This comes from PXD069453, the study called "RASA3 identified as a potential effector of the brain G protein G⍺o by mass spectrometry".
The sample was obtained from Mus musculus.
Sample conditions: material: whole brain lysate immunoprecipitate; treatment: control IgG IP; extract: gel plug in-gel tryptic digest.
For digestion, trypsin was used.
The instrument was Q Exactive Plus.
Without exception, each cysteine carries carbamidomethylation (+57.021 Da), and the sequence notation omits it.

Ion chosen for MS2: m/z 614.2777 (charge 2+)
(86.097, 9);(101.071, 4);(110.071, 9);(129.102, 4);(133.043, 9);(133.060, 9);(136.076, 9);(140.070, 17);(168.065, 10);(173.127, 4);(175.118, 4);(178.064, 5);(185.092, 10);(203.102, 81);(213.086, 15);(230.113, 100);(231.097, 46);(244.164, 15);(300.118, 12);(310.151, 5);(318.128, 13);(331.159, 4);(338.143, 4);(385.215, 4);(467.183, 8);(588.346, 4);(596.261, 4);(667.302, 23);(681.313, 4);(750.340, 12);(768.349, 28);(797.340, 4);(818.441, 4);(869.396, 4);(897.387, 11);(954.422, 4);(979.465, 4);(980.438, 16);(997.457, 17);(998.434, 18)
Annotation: y1 (133.06), y2 (230.11), y3 (331.16), y7 (797.34), y9 (997.46), b2 (231.10), b3 (318.13), b8 (897.39), b9 (998.43), b2-H2O (213.09), b3-H2O (300.12), b9-H2O (980.44), a2 (203.10), a8 (869.40), internal HAT (310.15), internal EHA (338.14), internal EEHA (467.18), Imm-L/I (86.10), Imm-H (110.07)
Top hit: TESIEEHATPN 0.99
Theoretical neutral mass: 1226.5415 Da
Species: Mus musculus
Measured neutral mass: 1226.541 Da
Termini: one end was not made by the enzyme